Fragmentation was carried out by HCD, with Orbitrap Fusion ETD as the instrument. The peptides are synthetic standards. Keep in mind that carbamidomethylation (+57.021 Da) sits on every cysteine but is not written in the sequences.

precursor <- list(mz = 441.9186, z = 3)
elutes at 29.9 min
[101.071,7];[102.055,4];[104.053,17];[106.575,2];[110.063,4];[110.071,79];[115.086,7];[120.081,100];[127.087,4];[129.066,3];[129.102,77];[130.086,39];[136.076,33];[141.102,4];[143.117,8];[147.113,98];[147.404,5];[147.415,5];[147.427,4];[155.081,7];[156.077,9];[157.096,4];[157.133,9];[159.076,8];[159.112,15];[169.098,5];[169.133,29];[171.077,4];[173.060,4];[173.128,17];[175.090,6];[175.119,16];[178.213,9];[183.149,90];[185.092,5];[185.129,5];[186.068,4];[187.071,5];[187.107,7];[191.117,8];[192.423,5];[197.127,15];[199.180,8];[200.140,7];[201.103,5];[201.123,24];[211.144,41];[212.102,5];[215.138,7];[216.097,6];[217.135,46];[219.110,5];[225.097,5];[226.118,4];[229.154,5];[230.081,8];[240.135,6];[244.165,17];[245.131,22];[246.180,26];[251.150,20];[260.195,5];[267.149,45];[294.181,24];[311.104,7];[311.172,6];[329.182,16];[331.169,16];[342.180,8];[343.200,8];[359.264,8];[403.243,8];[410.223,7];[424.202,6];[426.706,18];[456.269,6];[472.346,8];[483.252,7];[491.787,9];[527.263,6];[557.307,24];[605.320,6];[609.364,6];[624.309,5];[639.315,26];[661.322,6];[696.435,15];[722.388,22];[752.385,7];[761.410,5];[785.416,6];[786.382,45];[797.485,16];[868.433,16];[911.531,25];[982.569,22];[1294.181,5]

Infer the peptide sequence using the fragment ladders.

The precursor's neutral mass is 1322.734 Da, given m/z 441.9186 and charge 3+.

The y series goes from the C-terminus, and its starting value is water plus a proton (19.018):
y1 147.113: +128.095 = K
y2 246.180: +99.067 = V
y3 359.264: +113.084 = L/I
y4 472.346: +113.082 = L/I
y6 696.435: +224.089 = a gap (could be H + S, in either order)
y7 797.485: +101.050 = T
y8 911.531: +114.046 = N
y9 982.569: +71.038 = A
Spacing between the final y ion and MH+: 341.17 = residues left unassigned

Beginning at a proton (1.007), read the b ions from the N-terminus:
b2 211.144: +210.137 = a gap (could be L/I + P, in either order)
b3 342.180: +131.036 = M
b5 527.263: +185.083 = a gap (could be A + N, or G + Q, in either order)

Sequence with mass gaps: [210.137 Da]MANT[224.089 Da]LLVK. I and L are not distinguished.

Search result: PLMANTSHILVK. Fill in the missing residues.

PL accounts for the 210.137 gap (calc. 210.137).
SH accounts for the 224.089 gap (calc. 224.091).
The whole peptide comes to 1322.738 Da, against 1322.734 measured.

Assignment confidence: 0.99
Identified fragments:
  104.053 imm M
  110.071 imm H
  129.102 y1-H2O
  130.086 y1-NH3
  147.113 y1
  183.149 a2
  211.144 b2
  229.154 y2-NH3
  246.180 y2
  342.180 b3
  359.264 y3
  426.706 b8 2+
  456.269 y8 2+
  472.346 y4
  483.252 b9 2+
  491.787 y9 2+
  527.263 b5
  557.307 y10 2+
  696.435 y6
  797.485 y7
  911.531 y8
  982.569 y9